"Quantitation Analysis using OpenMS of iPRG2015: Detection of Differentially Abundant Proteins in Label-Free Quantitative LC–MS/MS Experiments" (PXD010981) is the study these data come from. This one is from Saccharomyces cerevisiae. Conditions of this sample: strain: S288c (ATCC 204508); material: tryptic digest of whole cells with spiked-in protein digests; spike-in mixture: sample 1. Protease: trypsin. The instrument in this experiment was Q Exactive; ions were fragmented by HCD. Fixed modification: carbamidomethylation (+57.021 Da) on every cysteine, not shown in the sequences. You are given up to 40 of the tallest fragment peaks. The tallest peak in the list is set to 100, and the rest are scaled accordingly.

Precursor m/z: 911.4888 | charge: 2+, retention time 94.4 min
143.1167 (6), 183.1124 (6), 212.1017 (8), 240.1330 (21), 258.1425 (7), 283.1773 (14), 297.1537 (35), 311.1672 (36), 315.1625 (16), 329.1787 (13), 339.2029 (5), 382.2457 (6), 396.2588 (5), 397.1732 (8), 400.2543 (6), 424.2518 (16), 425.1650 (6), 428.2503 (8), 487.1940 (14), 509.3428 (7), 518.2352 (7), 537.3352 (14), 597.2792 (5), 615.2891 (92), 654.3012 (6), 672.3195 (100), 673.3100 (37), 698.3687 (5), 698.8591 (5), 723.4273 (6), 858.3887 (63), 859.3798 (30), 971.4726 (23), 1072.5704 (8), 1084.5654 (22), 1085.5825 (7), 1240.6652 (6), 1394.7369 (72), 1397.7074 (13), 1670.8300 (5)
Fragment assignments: {"y5": 518.24, "y6": 615.29, "y7": 672.32, "y8": 858.39, "y9": 971.47, "y10": 1084.57, "y12": 1240.67, "y14": 1394.74, "b5": 428.25, "b4-H2O": 339.20, "a5": 400.25, "int(PGG)": 212.10, "int(GIS-H2O)": 240.13, "int(GIS)": 258.14}
Sequence: VGISAPGGVLLWGPPGCGK
Chance of being right: 90%
Modified residues: only the fixed ones | Formula: C83H132N22O22S | Precursor mass error: +1.3 ppm | Share of listed intensity explained: 57% | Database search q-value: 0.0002 | Source protein: Ribosome biogenesis ATPase RIX7 (RIX7, Q07844) | Species: Saccharomyces cerevisiae | Observed mass: 1820.963 Da | Order taken from the database: V1-A5, P6-G7, G8-V9, P15-K19